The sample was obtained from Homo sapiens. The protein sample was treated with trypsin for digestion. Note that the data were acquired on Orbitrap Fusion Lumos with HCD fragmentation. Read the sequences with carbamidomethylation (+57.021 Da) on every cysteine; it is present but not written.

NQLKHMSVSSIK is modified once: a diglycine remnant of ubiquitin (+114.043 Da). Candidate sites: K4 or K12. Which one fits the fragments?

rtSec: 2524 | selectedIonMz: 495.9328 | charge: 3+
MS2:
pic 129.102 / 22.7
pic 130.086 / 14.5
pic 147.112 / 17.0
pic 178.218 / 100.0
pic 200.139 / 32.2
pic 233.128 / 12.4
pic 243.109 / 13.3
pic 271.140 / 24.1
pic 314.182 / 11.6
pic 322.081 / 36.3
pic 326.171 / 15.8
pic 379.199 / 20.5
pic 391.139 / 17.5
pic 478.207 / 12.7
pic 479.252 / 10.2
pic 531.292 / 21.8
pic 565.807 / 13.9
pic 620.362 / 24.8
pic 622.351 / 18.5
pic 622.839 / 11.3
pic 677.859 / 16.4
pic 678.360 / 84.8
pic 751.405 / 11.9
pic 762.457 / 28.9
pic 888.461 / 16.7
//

It is K4, and not K12, that fits y1 at 147.112, y6 at 620.362 and y8 at 888.461. K4 is the modified position, so the peptide reads NQLK[+114.0429]HMSVSSIK.

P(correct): 0.99
Peak assignments:
m/z 620.36: y6
m/z 129.10: y1-H2O
m/z 622.35: y10(2+)
m/z 147.11: y1
m/z 888.46: y8
m/z 677.86: y11-NH3(2+)
m/z 130.09: y1-NH3
m/z 565.81: y9(2+)
m/z 243.11: b2
m/z 751.41: y7